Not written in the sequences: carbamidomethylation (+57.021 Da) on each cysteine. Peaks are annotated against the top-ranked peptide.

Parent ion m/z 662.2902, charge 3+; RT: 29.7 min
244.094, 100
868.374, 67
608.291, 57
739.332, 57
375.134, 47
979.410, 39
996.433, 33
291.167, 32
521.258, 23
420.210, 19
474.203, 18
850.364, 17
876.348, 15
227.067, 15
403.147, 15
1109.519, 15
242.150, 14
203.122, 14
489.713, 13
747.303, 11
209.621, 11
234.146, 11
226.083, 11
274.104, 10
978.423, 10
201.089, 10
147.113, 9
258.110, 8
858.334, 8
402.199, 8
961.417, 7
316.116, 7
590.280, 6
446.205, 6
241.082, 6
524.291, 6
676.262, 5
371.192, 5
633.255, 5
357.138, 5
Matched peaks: 147.113 y(1) +K, 234.146 y(2) +S, 291.167 y(3) +G, 420.210 y(4) +E, 521.258 y(5) +T, 608.291 y(6) +S, 739.332 y(7) +M, 868.374 y(8) +E, 996.433 y(9) +Q, 1109.519 y(10) +L, 244.094 b(2) +DQ, 375.134 b(3) +M, 474.203 b(4) +V, 676.262 b(6) +SD, 747.303 b(7) +A, 876.348 b(8) +E, 402.199 y(4)-H2O, 590.280 y(6)-H2O, 850.364 y(8)-H2O, 978.423 y(9)-H2O, 979.410 y(9)-NH3, 489.713 y(9)-H2O++, 226.083 b(2)-H2O, 227.067 b(2)-NH3, 858.334 b(8)-H2O, 446.205 a(4), 201.089 int. AE, 242.150 int. LQ, 258.110 int. QE, 274.104 int. SDA, 316.116 int. DAE, 371.192 int. ELQ, 403.147 int. SDAE
Best candidate: DQMVSDAELQEMSTEGSK (very high, 99%)
Mods: none
Formula: C78H129N21O35S2
Calculated mass: 1983.8401 Da
Backbone bonds with an ion: 15 of 17
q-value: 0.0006
Observed mass: 1983.849 Da
Order not shown by the fragments: D1-Q2, S5-D6

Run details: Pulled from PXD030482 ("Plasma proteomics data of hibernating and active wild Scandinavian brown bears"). The sample derives from Ursus arctos arctos. Proteins were digested with trypsin. The fragmentation method was HCD, and the measurements were made on Q Exactive HF.